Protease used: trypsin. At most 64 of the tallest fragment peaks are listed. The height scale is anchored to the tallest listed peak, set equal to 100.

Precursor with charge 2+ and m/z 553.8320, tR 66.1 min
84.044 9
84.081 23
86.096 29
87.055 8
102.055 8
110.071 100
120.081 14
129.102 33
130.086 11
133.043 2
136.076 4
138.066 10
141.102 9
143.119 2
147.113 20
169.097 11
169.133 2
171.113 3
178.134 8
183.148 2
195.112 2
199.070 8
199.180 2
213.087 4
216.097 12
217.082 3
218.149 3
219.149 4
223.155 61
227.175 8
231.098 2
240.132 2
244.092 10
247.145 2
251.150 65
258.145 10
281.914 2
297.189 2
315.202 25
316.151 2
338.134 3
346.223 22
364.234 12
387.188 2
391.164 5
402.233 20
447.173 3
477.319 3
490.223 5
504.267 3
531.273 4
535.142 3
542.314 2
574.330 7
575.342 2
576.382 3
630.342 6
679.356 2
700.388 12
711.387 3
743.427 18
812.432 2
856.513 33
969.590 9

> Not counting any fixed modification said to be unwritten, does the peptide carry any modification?
No, nothing to report.

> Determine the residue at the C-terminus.
Lysine, written K.

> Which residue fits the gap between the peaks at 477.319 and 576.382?
The gap amounts to 99.063; the matching residue is valine (V) at residue mass 99.068.

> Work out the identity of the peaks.
147.113 [y1] | 218.149 [y2] | 315.202 [y3] | 402.233 [y4] | 531.273 [y5] | 630.342 [y6] | 743.427 [y7] | 856.513 [y8] | 969.590 [y9] | 251.150 [b2] | 364.234 [b3] | 477.319 [b4] | 576.382 [b5] | 129.102 [y1-H2O] | 130.086 [y1-NH3] | 297.189 [y3-H2O] | 346.223 [b3-H2O] | 223.155 [a2] | 141.102 [internal PA-CO] | 169.097 [internal PA] | 199.070 [internal ES-H2O] | 199.180 [internal LI-CO] | 217.082 [internal ES] | 227.175 [internal LI] | 316.151 [internal VES] | 84.044 [immonium E-H2O] | 84.081 [immonium K-NH3] | 86.096 [immonium L/I] | 102.055 [immonium E] | 110.071 [immonium H]

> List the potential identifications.
HLIIVESPAK
Confidence in the match: near certain, 99%

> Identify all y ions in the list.
y1, y2, y3, y4, y5, y6, y7, y8 and y9.

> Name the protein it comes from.
DNA topoisomerase 1 (topA, P55991, Helicobacter pylori), residues 3 to 12.